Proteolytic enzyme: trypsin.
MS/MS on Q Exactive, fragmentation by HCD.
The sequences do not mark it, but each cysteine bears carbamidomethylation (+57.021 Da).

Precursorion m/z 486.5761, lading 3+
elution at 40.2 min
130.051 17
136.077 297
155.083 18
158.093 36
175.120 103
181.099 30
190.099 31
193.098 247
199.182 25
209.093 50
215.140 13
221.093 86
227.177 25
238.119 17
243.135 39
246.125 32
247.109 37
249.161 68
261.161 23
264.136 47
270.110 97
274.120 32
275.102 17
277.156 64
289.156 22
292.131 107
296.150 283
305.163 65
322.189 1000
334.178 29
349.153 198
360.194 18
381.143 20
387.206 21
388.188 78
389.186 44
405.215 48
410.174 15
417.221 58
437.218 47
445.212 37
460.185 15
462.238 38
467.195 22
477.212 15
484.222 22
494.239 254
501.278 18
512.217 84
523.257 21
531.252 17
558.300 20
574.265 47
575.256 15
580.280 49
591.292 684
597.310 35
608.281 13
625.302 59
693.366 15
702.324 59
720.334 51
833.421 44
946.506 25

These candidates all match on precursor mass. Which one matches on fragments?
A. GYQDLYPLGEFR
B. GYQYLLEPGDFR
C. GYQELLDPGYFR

GYQYLLEPGDFR, candidate B. Matched ions (b and y): 4 for A, 13 for B and 4 for C.

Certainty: confident
Peaks accounted for: 136.077 [immonium Y], 155.083 [internal-PG], 158.093 [y_1-17], 175.120 [y_1], 193.098 [a_2], 199.182 [internal-LL-28], 215.140 [internal-LE-28], 221.093 [b_2], 227.177 [internal-LL], 243.135 [internal-LE], 249.161 [internal-YL-28], 264.136 [internal-YQ-28], 270.110 [internal-PGD], 277.156 [internal-YL], 292.131 [internal-YQ], 296.150 [y_5^2], 305.163 [y_2-17], 322.189 [y_2], 349.153 [b_3], 405.215 [internal-QYL], 437.218 [y_3], 477.212 [y_4-17], 484.222 [a_4], 494.239 [y_4], 512.217 [b_4], 574.265 [y_5-17], 591.292 [y_5], 597.310 [a_5], 608.281 [b_5-17], 625.302 [b_5], 702.324 [y_6-18], 720.334 [y_6], 833.421 [y_7], 946.506 [y_8]